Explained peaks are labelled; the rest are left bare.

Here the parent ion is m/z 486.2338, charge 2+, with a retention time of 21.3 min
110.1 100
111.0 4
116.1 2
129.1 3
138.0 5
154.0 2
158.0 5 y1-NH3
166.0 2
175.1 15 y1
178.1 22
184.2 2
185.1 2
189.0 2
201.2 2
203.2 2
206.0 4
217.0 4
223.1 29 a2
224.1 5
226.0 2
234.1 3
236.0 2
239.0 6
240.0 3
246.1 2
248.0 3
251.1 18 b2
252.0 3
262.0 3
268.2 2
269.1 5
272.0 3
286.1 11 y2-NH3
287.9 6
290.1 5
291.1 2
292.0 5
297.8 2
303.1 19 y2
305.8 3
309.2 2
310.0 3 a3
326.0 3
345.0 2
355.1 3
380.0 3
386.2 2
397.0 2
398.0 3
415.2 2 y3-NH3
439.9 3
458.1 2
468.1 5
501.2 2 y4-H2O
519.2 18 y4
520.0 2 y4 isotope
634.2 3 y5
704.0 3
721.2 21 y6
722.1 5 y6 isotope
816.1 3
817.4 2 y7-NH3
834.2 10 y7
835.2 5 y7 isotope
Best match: HLSDSEQR (confidence 0.99)
Modified residues: none
Elemental formula: C38H62N14O16
Theoretical neutral mass: 970.4468 Da
Source protein: Cyclic GMP-AMP synthase (dncV, Q9KVG7)
Precursor neutral mass: 970.453 Da
Residues whose order the peaks leave open: S5-E6

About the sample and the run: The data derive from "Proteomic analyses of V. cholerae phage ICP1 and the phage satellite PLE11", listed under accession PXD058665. Organisms in this study: Vibrio cholerae O1 biovar El Tor str. N16961 and Vibrio phage ICP1_2006_E. Enzyme: trypsin. Fragmentation: HCD; instrument: Orbitrap Fusion Lumos. Fragment m/z values are accurate only to about 0.5.